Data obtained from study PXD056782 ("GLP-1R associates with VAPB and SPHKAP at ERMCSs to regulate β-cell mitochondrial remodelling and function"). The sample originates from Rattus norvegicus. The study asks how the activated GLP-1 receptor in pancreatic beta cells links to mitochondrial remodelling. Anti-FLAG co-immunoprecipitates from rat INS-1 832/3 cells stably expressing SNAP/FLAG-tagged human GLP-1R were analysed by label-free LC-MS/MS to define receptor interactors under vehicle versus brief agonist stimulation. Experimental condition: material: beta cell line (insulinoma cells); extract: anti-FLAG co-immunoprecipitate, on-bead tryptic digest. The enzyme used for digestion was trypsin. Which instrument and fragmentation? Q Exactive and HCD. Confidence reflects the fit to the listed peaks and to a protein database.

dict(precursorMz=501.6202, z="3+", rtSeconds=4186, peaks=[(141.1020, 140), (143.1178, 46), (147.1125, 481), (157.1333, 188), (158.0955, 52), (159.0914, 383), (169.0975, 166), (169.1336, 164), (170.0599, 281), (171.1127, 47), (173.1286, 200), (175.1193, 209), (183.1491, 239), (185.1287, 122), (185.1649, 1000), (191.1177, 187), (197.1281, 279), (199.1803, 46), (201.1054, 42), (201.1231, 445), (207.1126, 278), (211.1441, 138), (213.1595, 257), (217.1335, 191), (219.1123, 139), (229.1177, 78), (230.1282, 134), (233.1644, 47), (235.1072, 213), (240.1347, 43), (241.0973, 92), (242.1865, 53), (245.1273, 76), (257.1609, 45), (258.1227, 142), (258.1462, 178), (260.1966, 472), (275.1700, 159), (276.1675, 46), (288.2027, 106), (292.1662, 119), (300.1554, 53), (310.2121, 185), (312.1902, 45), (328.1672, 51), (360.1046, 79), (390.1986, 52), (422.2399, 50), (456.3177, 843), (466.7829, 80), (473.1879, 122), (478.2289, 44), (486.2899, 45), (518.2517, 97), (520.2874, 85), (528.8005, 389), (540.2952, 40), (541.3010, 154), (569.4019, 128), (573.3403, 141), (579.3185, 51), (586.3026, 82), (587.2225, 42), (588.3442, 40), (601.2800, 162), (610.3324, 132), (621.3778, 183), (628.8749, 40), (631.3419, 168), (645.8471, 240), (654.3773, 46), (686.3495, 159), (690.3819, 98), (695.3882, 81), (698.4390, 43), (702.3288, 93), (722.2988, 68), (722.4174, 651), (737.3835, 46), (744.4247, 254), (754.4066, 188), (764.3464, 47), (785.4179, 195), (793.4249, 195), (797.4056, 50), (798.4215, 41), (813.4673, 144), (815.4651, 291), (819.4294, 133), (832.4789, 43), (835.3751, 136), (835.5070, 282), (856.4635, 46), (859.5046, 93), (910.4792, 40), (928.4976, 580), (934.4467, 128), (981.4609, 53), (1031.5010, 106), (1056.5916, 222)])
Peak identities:
147.1125: y1 +K
260.1966: y2 +L
456.3177: y4 +PV
569.4019: y5 +I
698.4390: y6 +E
813.4673: y7 +D
928.4976: y8 +D
1056.5916: y9 +K
528.8005: y9++
610.3324: y10++ +Y
645.8471: y11++ +A
695.3882: y12++ +V
213.1595: b2 +LV
690.3819: b6
934.4467: b8 +DE
242.1865: y2-H2O
910.4792: y8-H2O
520.2874: y9-NH3++
185.1649: a2
310.2121: int(IPV)
360.1046: int(DDE)
473.1879: int(DDEI)
478.2289: int(AYKD)
ID: LVAYKDDEIPVLK - 0.99
Modified residues: none | Formula: C70H115N15O21 | Monoisotopic mass: 1501.8392 Da | Precursor error: -0.3 ppm | Share of listed intensity explained: 36% | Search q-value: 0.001